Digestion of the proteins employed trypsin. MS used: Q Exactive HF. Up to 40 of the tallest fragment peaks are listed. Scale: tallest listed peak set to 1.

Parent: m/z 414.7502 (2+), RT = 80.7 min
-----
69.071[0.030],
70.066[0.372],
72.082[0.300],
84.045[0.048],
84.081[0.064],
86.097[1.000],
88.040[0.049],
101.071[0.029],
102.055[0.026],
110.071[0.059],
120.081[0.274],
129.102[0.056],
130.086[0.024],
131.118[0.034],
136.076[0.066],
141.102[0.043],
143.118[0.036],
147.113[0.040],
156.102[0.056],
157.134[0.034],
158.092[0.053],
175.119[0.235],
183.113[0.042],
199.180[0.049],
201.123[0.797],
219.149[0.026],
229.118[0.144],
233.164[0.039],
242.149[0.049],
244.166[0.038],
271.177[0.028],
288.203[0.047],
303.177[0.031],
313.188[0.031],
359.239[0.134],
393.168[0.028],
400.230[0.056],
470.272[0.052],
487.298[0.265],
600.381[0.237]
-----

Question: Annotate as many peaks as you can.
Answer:
175.12	y1+ +R
288.20	y2+ +L
359.24	y3+ +A
487.30	y4+ +Q
600.38	y5+ +I
229.12	b2+ +DI
158.09	y1-NH3+
271.18	y2-NH3+
470.27	y4-NH3+
88.04	a1+
201.12	a2+
242.15	internal IQ
313.19	internal IQA
84.05	immonium Q-NH3
86.10	immonium L/I
101.07	immonium Q

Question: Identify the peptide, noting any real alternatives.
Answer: DIIQALR (99%)

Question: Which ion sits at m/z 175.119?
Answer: m/z 175.119, ion y1+, the last residue (R), charge 1+.

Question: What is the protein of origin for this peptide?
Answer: Phospholipase D (LOC100794849, I1KH24), residues 600 to 606; it is shared, with other genes numbering 1.

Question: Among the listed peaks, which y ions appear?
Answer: y1, y2, y3, y4 and y5.